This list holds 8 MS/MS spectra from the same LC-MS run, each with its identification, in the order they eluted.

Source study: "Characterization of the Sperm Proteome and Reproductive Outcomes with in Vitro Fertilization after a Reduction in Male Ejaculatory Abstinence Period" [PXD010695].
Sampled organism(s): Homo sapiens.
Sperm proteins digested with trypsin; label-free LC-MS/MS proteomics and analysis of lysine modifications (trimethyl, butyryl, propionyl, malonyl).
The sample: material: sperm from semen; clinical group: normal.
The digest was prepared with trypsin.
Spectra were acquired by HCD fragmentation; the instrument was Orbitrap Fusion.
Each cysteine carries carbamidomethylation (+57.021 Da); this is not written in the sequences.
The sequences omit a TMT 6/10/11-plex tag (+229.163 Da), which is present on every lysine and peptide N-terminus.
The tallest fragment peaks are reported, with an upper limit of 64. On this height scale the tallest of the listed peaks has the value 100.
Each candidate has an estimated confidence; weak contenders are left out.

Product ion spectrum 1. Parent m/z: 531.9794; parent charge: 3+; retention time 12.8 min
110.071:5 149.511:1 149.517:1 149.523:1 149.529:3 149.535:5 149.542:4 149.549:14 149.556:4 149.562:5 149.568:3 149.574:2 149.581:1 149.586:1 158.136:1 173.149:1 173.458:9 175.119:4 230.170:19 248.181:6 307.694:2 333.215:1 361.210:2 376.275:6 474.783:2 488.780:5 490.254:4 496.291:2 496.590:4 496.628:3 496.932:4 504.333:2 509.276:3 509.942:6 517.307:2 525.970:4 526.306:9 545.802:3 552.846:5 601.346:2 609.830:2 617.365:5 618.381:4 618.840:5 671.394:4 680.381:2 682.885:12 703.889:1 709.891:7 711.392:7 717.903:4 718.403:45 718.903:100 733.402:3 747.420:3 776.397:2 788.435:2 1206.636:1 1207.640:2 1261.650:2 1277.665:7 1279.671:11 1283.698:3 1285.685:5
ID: MEKENQK (high, 90%)
Explained peaks:
110.071 5 ?
149.511 1 ?
149.517 1 ?
149.523 1 ?
149.529 3 ?
149.535 5 ?
149.542 4 ?
149.549 14 ?
149.556 4 ?
149.562 5 ?
149.568 3 ?
149.574 2 ?
149.581 1 ?
149.586 1 ?
158.136 1 ?
173.149 1 ?
173.458 9 ?
175.119 4 ?
230.170 19 intact tag
248.181 6 ?
307.694 2 ?
333.215 1 a1+
361.210 2 b1+
376.275 6 y1+
474.783 2 ?
488.780 5 b4++
490.254 4 b2+
496.291 2 ?
496.590 4 ?
496.628 3 ?
496.932 4 ?
504.333 2 y2+
509.276 3 ?
509.942 6 ?
517.307 2 ?
525.970 4 prec-H2O+++
526.306 9 prec-NH3+++
545.802 3 b5++
552.846 5 y5++
601.346 2 y3-NH3+
609.830 2 b6++
617.365 5 y6++
618.381 4 y3+
618.840 5 ?
671.394 4 ?
680.381 2 ?
682.885 12 ?
703.889 1 ?
709.891 7 ?
711.392 7 ?
717.903 4 ?
718.403 45 ?
718.903 100 ?
733.402 3 ?
747.420 3 y4+
776.397 2 ?
788.435 2 ?
1206.636 1 ?
1207.640 2 ?
1261.650 2 ?
1277.665 7 ?
1279.671 11 ?
1283.698 3 ?
1285.685 5 ?

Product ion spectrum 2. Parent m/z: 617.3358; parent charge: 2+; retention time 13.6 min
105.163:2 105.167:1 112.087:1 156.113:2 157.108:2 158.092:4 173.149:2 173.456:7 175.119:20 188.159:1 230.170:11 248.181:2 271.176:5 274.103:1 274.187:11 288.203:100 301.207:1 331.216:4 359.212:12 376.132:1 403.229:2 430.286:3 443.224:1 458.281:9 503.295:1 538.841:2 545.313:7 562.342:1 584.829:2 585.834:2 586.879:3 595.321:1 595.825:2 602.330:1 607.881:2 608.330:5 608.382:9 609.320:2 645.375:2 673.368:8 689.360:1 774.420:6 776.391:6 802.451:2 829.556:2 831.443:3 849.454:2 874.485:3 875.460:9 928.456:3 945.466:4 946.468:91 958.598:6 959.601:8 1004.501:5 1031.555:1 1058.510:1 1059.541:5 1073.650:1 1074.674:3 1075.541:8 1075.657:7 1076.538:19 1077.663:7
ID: EVSQTGDLR (very high, 99%)
Explained peaks:
105.163 2 ?
105.167 1 ?
112.087 1 imm. R-NH3
156.113 2 ?
157.108 2 y1-H2O+
158.092 4 y1-NH3+
173.149 2 ?
173.456 7 ?
175.119 20 y1+
188.159 1 ?
230.170 11 intact tag
248.181 2 ?
271.176 5 y2-NH3+
274.103 1 int(TGD)
274.187 11 ?
288.203 100 y2+
301.207 1 ?
331.216 4 a1+
359.212 12 b1+
376.132 1 ?
403.229 2 y3+
430.286 3 a2+
443.224 1 y4-NH3+
458.281 9 b2+
503.295 1 ?
538.841 2 ?
545.313 7 b3+
562.342 1 ?
584.829 2 ?
585.834 2 ?
586.879 3 ?
595.321 1 ?
595.825 2 ?
602.330 1 ?
607.881 2 ?
608.330 5 prec-H2O++
608.382 9 ?
609.320 2 ?
645.375 2 a4+
673.368 8 b4+
689.360 1 y6+
774.420 6 b5+
776.391 6 y7+
802.451 2 ?
829.556 2 ?
831.443 3 b6+
849.454 2 ?
874.485 3 ?
875.460 9 y8+
928.456 3 b7-H2O+
945.466 4 ?
946.468 91 b7+
958.598 6 ?
959.601 8 ?
1004.501 5 ?
1031.555 1 a8+
1058.510 1 ?
1059.541 5 b8+
1073.650 1 ?
1074.674 3 ?
1075.541 8 ?
1075.657 7 ?
1076.538 19 ?
1077.663 7 ?

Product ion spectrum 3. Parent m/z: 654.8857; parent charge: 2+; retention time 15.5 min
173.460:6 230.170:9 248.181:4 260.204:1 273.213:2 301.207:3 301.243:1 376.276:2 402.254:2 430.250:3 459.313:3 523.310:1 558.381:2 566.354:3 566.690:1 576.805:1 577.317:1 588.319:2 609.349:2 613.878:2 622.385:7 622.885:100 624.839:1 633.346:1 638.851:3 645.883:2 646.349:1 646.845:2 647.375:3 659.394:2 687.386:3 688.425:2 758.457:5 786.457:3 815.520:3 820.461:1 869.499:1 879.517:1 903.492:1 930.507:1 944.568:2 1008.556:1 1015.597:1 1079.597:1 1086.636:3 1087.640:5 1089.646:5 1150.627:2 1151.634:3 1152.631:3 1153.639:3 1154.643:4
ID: AEGTVVM[Oxidation]K (high, 90%)
Explained peaks:
173.460 6 ?
230.170 9 intact tag
248.181 4 ?
260.204 1 ?
273.213 2 a1+
301.207 3 b1+
301.243 1 ?
376.276 2 y1+
402.254 2 a2+
430.250 3 b2+
459.313 3 y2-CH4SO+
523.310 1 y2+
558.381 2 y3-CH4SO+
566.354 3 ?
566.690 1 ?
576.805 1 ?
577.317 1 ?
588.319 2 b4+
609.349 2 ?
613.878 2 ?
622.385 7 y3+
622.885 100 prec-CH4SO++
624.839 1 ?
633.346 1 ?
638.851 3 ?
645.883 2 prec-H2O++
646.349 1 ?
646.845 2 ?
647.375 3 ?
659.394 2 a5+
687.386 3 b5+
688.425 2 ?
758.457 5 a6+
786.457 3 b6+
815.520 3 y6-CH4SO+
820.461 1 ?
869.499 1 ?
879.517 1 y6+
903.492 1 ?
930.507 1 ?
944.568 2 ?
1008.556 1 y7+
1015.597 1 ?
1079.597 1 ?
1086.636 3 ?
1087.640 5 ?
1089.646 5 ?
1150.627 2 ?
1151.634 3 ?
1152.631 3 ?
1153.639 3 ?
1154.643 4 ?

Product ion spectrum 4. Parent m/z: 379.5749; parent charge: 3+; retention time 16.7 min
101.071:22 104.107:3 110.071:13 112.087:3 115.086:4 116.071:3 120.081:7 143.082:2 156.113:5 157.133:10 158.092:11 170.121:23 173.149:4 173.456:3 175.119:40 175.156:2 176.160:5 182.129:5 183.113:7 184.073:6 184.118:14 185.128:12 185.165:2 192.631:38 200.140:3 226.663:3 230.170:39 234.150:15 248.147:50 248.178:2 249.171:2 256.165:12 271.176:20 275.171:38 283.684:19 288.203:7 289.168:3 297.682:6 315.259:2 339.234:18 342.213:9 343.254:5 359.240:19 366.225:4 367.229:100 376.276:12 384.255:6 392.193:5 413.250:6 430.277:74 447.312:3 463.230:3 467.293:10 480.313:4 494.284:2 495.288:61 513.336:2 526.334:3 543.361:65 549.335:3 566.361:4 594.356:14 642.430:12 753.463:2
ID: HQVLAALR (very high, 99%)
Explained peaks:
101.071 22 imm. Q
104.107 3 ?
110.071 13 imm. H
112.087 3 imm. R-NH3
115.086 4 int(AA-CO)
116.071 3 ?
120.081 7 ?
143.082 2 int(AA)
156.113 5 ?
157.133 10 int(LA-CO)
158.092 11 y1-NH3+
170.121 23 ?
173.149 4 ?
173.456 3 ?
175.119 40 y1+
175.156 2 ?
176.160 5 ?
182.129 5 ?
183.113 7 ?
184.073 6 ?
184.118 14 b1++
185.128 12 int(LA)
185.165 2 ?
192.631 38 ?
200.140 3 ?
226.663 3 ?
230.170 39 intact tag
234.150 15 ?
248.147 50 b2++
248.178 2 ?
249.171 2 ?
256.165 12 int(LAA)
271.176 20 y2-NH3+
275.171 38 ?
283.684 19 ?
288.203 7 y2+
289.168 3 b3-NH3++
297.682 6 b3++
315.259 2 ?
339.234 18 a1+
342.213 9 y3-NH3+
343.254 5 ?
359.240 19 y3+
366.225 4 ?
367.229 100 b1+
376.276 12 ?
384.255 6 ?
392.193 5 ?
413.250 6 y4-NH3+
430.277 74 y4+
447.312 3 ?
463.230 3 ?
467.293 10 a2+
480.313 4 ?
494.284 2 ?
495.288 61 b2+
513.336 2 ?
526.334 3 y5-NH3+
543.361 65 y5+
549.335 3 ?
566.361 4 a3+
594.356 14 b3+
642.430 12 y6+
753.463 2 y7-NH3+

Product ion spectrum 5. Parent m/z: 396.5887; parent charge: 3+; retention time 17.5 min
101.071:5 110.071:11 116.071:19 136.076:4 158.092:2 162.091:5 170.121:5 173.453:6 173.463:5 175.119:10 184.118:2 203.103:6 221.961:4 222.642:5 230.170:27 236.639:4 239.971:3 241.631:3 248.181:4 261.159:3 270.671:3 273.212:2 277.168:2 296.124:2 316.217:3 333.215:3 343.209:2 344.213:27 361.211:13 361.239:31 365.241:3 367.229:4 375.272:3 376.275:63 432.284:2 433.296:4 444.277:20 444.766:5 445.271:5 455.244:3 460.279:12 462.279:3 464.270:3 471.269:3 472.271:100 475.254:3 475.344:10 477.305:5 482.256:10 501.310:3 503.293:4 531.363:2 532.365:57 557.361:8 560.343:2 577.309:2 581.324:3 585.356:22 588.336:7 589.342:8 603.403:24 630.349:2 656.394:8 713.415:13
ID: NQLAGVK (very high, 99%)
Explained peaks:
101.071 5 imm. Q
110.071 11 ?
116.071 19 ?
136.076 4 ?
158.092 2 ?
162.091 5 ?
170.121 5 ?
173.453 6 ?
173.463 5 ?
175.119 10 ?
184.118 2 ?
203.103 6 ?
221.961 4 ?
222.642 5 ?
230.170 27 intact tag
236.639 4 ?
239.971 3 ?
241.631 3 ?
248.181 4 ?
261.159 3 ?
270.671 3 ?
273.212 2 ?
277.168 2 ?
296.124 2 ?
316.217 3 a1+
333.215 3 ?
343.209 2 ?
344.213 27 b1+
361.211 13 ?
361.239 31 ?
365.241 3 ?
367.229 4 ?
375.272 3 ?
376.275 63 y1+
432.284 2 ?
433.296 4 ?
444.277 20 a2+
444.766 5 ?
445.271 5 ?
455.244 3 b2-NH3+
460.279 12 ?
462.279 3 ?
464.270 3 ?
471.269 3 ?
472.271 100 b2+
475.254 3 ?
475.344 10 y2+
477.305 5 ?
482.256 10 ?
501.310 3 ?
503.293 4 ?
531.363 2 ?
532.365 57 y3+
557.361 8 a3+
560.343 2 ?
577.309 2 ?
581.324 3 ?
585.356 22 b3+
588.336 7 ?
589.342 8 ?
603.403 24 y4+
630.349 2 ?
656.394 8 b4+
713.415 13 b5+

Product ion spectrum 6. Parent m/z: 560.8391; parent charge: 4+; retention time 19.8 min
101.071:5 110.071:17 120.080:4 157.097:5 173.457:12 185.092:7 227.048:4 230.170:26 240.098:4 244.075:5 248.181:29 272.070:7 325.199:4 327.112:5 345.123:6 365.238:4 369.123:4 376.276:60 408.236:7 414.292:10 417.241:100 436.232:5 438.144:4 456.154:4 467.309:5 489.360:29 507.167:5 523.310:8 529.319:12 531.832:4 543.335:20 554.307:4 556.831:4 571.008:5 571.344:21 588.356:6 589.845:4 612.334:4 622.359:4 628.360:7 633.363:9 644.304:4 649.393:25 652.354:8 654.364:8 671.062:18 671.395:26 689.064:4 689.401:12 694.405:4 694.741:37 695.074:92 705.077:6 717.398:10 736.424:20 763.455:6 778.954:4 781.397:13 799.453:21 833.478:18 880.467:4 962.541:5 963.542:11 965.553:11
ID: LADKYEEAKEK (very high, 98%)
Explained peaks:
101.071 5 ?
110.071 17 ?
120.080 4 ?
157.097 5 ?
173.457 12 ?
185.092 7 ?
227.048 4 ?
230.170 26 intact tag
240.098 4 ?
244.075 5 ?
248.181 29 ?
272.070 7 ?
325.199 4 ?
327.112 5 ?
345.123 6 ?
365.238 4 ?
369.123 4 ?
376.276 60 y1+
408.236 7 ?
414.292 10 b2+
417.241 100 ?
436.232 5 ?
438.144 4 ?
456.154 4 ?
467.309 5 y4++
489.360 29 ?
507.167 5 ?
523.310 8 ?
529.319 12 b3+
531.832 4 y5++
543.335 20 ?
554.307 4 ?
556.831 4 ?
571.008 5 ?
571.344 21 y8+++
588.356 6 ?
589.845 4 b6++
612.334 4 ?
622.359 4 b10+++
628.360 7 ?
633.363 9 y10+++
644.304 4 ?
649.393 25 ?
652.354 8 ?
654.364 8 b7++
671.062 18 ?
671.395 26 ?
689.064 4 ?
689.401 12 ?
694.405 4 ?
694.741 37 ?
695.074 92 ?
705.077 6 ?
717.398 10 ?
736.424 20 ?
763.455 6 ?
778.954 4 ?
781.397 13 ?
799.453 21 ?
833.478 18 ?
880.467 4 ?
962.541 5 ?
963.542 11 ?
965.553 11 ?

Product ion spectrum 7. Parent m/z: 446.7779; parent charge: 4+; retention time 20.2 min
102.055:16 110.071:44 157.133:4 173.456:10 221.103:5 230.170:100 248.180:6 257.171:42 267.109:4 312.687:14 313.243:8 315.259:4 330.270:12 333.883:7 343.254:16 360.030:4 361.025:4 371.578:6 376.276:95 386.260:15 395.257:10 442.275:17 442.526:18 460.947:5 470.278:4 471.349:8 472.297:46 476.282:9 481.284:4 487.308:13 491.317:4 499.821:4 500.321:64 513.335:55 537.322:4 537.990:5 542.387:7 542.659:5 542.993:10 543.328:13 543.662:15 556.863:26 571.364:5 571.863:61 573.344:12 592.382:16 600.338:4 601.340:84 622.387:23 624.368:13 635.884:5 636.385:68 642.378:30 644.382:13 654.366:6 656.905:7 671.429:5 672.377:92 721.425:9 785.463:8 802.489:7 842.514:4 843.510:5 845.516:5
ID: LEEALKEHK (very high, 99%)
Explained peaks:
102.055 16 imm. E
110.071 44 imm. H
157.133 4 ?
173.456 10 ?
221.103 5 ?
230.170 100 intact tag
248.180 6 ?
257.171 42 y2++
267.109 4 int(EH)
312.687 14 y3-H2O++
313.243 8 ?
315.259 4 a1+
330.270 12 ?
333.883 7 y4+++
343.254 16 b1+
360.030 4 ?
361.025 4 ?
371.578 6 y5+++
376.276 95 y1+
386.260 15 ?
395.257 10 y6+++
442.275 17 prec-H2O++++
442.526 18 prec-NH3++++
460.947 5 ?
470.278 4 b8+++
471.349 8 int(LK)
472.297 46 b2+
476.282 9 ?
481.284 4 y8+++
487.308 13 int(KE)
491.317 4 y4-H2O++
499.821 4 ?
500.321 64 y4++
513.335 55 y2+
537.322 4 ?
537.990 5 ?
542.387 7 int(ALK)
542.659 5 ?
542.993 10 ?
543.328 13 ?
543.662 15 ?
556.863 26 y5++
571.364 5 ?
571.863 61 b6++
573.344 12 a3+
592.382 16 y6++
600.338 4 ?
601.340 84 b3+
622.387 23 ?
624.368 13 y3-H2O+
635.884 5 ?
636.385 68 b7++
642.378 30 y3+
644.382 13 a4+
654.366 6 b4-H2O+
656.905 7 y7++
671.429 5 int(EALK)
672.377 92 b4+
721.425 9 y8++
785.463 8 b5+
802.489 7 ?
842.514 4 ?
843.510 5 ?
845.516 5 ?

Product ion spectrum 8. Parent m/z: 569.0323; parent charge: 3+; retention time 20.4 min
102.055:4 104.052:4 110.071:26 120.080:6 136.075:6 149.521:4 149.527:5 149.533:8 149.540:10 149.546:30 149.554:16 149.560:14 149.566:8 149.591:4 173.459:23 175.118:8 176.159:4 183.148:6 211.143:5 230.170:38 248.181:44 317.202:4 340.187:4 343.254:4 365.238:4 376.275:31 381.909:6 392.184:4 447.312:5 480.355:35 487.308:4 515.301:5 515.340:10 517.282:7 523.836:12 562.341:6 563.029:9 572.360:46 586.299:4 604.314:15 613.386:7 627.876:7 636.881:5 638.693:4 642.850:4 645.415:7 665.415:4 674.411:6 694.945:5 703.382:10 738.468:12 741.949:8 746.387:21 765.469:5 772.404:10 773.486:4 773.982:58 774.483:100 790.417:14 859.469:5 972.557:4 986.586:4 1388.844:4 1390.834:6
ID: SVSQDLIKK (very high, 99%)
Explained peaks:
102.055 4 ?
104.052 4 ?
110.071 26 ?
120.080 6 ?
136.075 6 ?
149.521 4 ?
149.527 5 ?
149.533 8 ?
149.540 10 ?
149.546 30 ?
149.554 16 ?
149.560 14 ?
149.566 8 ?
149.591 4 ?
173.459 23 ?
175.118 8 ?
176.159 4 ?
183.148 6 ?
211.143 5 ?
230.170 38 intact tag
248.181 44 ?
317.202 4 b1+
340.187 4 ?
343.254 4 ?
365.238 4 ?
376.275 31 y1+
381.909 6 ?
392.184 4 ?
447.312 5 ?
480.355 35 y4++
487.308 4 ?
515.301 5 ?
515.340 10 ?
517.282 7 ?
523.836 12 ?
562.341 6 ?
563.029 9 prec-H2O+++
572.360 46 ?
586.299 4 ?
604.314 15 ?
613.386 7 ?
627.876 7 ?
636.881 5 ?
638.693 4 ?
642.850 4 ?
645.415 7 y7++
665.415 4 b8++
674.411 6 ?
694.945 5 y8++
703.382 10 ?
738.468 12 ?
741.949 8 ?
746.387 21 b5+
765.469 5 ?
772.404 10 ?
773.486 4 ?
773.982 58 ?
774.483 100 ?
790.417 14 ?
859.469 5 b6+
972.557 4 b7+
986.586 4 ?
1388.844 4 ?
1390.834 6 ?